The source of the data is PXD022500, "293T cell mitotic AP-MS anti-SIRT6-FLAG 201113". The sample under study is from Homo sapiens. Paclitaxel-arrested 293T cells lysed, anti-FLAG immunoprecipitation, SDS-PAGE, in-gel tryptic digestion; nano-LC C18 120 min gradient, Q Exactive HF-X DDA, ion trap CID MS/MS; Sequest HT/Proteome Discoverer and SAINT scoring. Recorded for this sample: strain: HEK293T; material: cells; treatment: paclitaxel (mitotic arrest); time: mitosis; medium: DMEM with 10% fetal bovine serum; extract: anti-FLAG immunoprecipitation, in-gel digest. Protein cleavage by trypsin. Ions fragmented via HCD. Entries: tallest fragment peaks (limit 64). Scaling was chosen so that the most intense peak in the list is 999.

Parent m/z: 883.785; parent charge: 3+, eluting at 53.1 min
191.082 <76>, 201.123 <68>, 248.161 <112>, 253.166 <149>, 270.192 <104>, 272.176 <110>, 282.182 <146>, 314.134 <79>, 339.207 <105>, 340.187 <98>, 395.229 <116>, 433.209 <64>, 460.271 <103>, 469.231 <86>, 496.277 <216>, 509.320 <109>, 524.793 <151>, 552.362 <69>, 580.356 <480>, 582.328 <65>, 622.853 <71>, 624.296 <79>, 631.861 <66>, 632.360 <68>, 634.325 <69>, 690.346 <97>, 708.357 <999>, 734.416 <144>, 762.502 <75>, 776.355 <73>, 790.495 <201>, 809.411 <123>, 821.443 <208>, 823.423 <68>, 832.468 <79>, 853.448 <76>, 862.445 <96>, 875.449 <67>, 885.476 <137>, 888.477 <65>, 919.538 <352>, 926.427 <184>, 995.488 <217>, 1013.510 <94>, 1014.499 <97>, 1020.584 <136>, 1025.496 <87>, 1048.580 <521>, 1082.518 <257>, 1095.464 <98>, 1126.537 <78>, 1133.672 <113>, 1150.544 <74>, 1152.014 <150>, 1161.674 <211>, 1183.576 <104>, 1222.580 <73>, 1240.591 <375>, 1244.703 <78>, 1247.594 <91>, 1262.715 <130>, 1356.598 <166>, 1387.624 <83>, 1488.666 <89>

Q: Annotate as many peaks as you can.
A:
* 248.161 = y2 +TK
* 395.229 = y3 +F
* 496.277 = y4 +T
* 708.357 = y6 +PD
* 821.443 = y7 +L
* 995.488 = y8 +C(+71.04)
* 1082.518 = y9 +S
* 1183.576 = y10 +T
* 1240.591 = y11 +G
* 1387.624 = y12 +M(+15.99)
* 1488.666 = y13 +T
* 270.192 = b2 +LR
* 509.320 = b5 +PAA
* 580.356 = b6 +A
* 339.207 = b7(2+) +P
* 790.495 = b8 +L
* 919.538 = b9 +E
* 460.271 = b9(2+)
* 1048.580 = b10 +E
* 524.793 = b10(2+)
* 1161.674 = b11 +L
* 1262.715 = b12 +T
* 631.861 = b12(2+)
* 690.346 = y6-H2O
* 1222.580 = y11-H2O
* 253.166 = b2-NH3
* 1244.703 = b12-H2O
* 622.853 = b12-H2O(2+)
* 552.362 = a6
* 762.502 = a8
* 1020.584 = a10
* 1133.672 = a11
* 862.445 = precursor-CH4SO(3+)
* 282.182 = internal APL
* 314.134 = internal PDT
* 340.187 = internal PLE
* 469.231 = internal PLEE
* 632.360 = b12(2+) isotope

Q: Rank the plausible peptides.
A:
* LRPAAAPLEELTM(+15.99)GTSC(+71.04)LPDTFTK: fairly high

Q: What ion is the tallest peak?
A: m/z 708.357 represents y6, namely the last 6 residues (PDTFTK), charge 1+.

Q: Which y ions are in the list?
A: y2, y3, y4, y6, y7, y8, y9, y10, y11, y12 and y13.